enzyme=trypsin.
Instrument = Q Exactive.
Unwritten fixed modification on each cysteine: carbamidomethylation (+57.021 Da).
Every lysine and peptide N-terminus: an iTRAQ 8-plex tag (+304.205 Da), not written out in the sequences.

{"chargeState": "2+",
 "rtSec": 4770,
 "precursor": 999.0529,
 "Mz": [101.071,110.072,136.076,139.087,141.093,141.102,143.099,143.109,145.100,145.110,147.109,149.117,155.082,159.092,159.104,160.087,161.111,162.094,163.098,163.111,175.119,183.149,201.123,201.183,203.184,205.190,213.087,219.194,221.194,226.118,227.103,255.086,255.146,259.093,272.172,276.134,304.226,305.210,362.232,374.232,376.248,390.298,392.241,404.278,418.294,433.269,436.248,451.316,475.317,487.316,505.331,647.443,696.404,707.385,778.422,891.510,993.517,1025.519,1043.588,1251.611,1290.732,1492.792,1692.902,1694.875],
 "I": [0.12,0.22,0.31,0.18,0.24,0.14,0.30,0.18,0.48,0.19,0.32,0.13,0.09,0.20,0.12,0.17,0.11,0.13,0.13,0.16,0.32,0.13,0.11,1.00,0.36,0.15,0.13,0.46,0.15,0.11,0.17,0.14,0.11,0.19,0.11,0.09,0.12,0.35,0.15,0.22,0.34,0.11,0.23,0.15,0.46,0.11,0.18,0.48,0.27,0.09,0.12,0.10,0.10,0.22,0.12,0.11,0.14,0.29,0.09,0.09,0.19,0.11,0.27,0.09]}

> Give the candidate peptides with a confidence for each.
SLSDALISLQMVYPR (99%)

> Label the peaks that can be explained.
{"175.119": "y1", "272.172": "y2", "993.517": "y8", "1290.732": "y11", "1492.792": "y13", "392.241": "b1", "505.331": "b2", "707.385": "b4", "778.422": "b5", "891.510": "b6", "255.146": "y2-NH3", "487.316": "b2-H2O", "101.071": "Imm-Q", "136.076": "Imm-Y"}

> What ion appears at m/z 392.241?
mz=392.241; ion=b1; description=the first residue (S), charge 1+

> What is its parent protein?
Nck-associated protein 1 (NCKAP1, Q9Y2A7), residues 202 to 216.